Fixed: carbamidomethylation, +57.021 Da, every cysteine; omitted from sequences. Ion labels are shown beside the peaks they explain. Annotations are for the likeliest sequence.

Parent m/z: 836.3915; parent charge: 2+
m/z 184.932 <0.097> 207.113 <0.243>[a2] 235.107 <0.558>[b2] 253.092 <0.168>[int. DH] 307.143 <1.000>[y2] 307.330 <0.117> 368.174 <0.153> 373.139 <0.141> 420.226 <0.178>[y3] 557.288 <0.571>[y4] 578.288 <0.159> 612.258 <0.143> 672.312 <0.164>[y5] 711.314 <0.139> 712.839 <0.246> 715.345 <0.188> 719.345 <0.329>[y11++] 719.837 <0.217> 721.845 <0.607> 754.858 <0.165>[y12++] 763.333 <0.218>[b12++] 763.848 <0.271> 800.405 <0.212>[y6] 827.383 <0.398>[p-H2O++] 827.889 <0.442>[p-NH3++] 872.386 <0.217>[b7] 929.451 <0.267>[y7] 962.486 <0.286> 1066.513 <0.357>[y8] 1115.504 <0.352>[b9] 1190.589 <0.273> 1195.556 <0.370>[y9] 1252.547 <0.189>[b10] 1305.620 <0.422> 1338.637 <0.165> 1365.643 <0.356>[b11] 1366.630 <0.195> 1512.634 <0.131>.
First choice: YALEEHEKDHLCK [99%]
Modifications: only the fixed ones
Elemental formula: C72H110N20O24S
Share of listed intensity explained: 63%
Protein: Protein unc-13 homolog B (UNC13B, O14795)
Location: 1017-1029
Taxon: Homo sapiens
Observed mass: 1670.768 Da
Residues the ladder does not order: L3-E4

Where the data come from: Organism of origin: Homo sapiens. Recorded for this sample: material: retinal pigment epithelium, organelle-enriched fraction; clinical group: early AMD (Minnesota Grading System stage 2). Digestion of the proteins employed trypsin. MS/MS acquired on Orbitrap Fusion Lumos.